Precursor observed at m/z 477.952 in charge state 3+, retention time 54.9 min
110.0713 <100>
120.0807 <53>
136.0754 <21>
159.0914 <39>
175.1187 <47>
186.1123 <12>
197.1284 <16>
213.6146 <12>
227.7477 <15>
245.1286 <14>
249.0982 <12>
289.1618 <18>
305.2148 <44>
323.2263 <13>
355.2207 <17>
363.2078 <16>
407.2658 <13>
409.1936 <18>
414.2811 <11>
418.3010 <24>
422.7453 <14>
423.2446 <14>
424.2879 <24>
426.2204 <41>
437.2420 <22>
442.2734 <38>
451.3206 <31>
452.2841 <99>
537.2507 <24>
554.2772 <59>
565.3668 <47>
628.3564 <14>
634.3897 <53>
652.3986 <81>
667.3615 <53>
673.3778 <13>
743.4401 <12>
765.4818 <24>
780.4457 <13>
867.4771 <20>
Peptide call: [TMTpro]-FISLLQHNR
How sure: 0.99
Molecular formula: C59[13C]7H107N17[15N]2O16
Matched intensity: 69%
Organism: Homo sapiens
Order taken from the database: none
Assigned peaks: {"110.07": "imm(H)", "120.08": "imm(F)", "175.12": "y1", "213.61": "y3 2+", "289.16": "y2", "305.21": "tag ion", "409.19": "y3-NH3", "424.29": "a1", "426.22": "y3", "452.28": "b1", "537.25": "y4-NH3", "554.28": "y4", "565.37": "b2", "634.39": "b3-H2O", "652.40": "b3", "667.36": "y5", "765.48": "b4", "780.45": "y6", "867.48": "y7"}

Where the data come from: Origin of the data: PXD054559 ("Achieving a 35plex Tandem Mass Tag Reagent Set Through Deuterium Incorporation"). The sample analysed here came from Homo sapiens. Sample conditions: material: cells. The proteins had been digested by trypsin. MS2 fragmentation method: HCD.